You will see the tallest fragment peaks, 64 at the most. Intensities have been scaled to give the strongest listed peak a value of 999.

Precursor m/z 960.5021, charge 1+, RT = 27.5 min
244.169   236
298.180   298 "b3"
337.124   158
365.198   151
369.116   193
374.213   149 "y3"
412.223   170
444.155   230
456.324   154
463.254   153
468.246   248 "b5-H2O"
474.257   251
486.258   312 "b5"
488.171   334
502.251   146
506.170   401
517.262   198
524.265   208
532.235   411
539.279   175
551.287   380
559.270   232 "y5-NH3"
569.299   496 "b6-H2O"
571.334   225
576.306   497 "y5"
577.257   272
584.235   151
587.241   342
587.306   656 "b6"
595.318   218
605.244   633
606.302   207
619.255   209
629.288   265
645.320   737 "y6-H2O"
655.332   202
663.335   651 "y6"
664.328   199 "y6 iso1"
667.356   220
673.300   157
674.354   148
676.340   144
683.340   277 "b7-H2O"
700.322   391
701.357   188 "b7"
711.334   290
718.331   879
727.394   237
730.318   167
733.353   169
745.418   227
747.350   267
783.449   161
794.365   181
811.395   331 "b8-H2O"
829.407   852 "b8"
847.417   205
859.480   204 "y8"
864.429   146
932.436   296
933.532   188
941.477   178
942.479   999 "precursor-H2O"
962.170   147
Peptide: TPVSTTNQL 0.99
Modifications: none
Formula: C40H69N11O16
Theoretical neutral mass: 959.4924 Da
Error: +2.5 ppm
Explained intensity: 39%
Bond coverage: 7 of 8
From protein: Mucin-6 (MUC6, Q6W4X9)
Location: 2119-2127
Species: Homo sapiens

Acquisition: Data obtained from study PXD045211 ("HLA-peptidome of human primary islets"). The sample is from Homo sapiens. Sample conditions: material: pancreatic islets; clinical group: non-diabetic donor; treatment: none (untreated); extract: HLA class I-bound peptides (W6/32 immunoprecipitation). No protease step here; the peptides were measured undigested. Which instrument? timsTOF SCP.